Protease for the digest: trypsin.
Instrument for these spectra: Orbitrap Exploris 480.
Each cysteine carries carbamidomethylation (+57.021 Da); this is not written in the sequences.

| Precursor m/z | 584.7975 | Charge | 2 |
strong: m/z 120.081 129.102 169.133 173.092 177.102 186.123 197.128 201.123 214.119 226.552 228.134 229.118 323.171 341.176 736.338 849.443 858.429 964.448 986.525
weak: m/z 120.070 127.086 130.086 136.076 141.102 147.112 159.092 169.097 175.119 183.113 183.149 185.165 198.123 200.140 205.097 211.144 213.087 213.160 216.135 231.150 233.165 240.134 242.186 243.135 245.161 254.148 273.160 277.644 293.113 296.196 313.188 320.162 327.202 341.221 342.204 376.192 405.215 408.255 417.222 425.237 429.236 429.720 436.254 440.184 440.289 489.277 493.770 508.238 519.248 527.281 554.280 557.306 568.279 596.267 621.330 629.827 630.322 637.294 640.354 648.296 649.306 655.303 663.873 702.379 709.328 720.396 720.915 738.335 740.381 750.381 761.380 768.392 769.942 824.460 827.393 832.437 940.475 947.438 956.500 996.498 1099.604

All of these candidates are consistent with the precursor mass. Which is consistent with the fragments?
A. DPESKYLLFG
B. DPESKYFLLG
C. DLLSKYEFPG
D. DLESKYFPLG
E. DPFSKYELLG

Which one? C, DLLSKYEFPG.

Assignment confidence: confident
Interpreted peaks: 120.081: imm. F, 136.076: imm. Y, 173.092: y2+, 201.123: a2+, 229.118: b2+, 320.162: y3+, 342.204: b3+, 429.236: b4+, 440.184: YEF internal, 508.238: SKYE internal, 527.281: y9++, 568.279: KYEF internal, 702.379: b6-H2O+, 720.396: b6+, 827.393: y7+, 849.443: b7+, 940.475: y8+, 996.498: b8+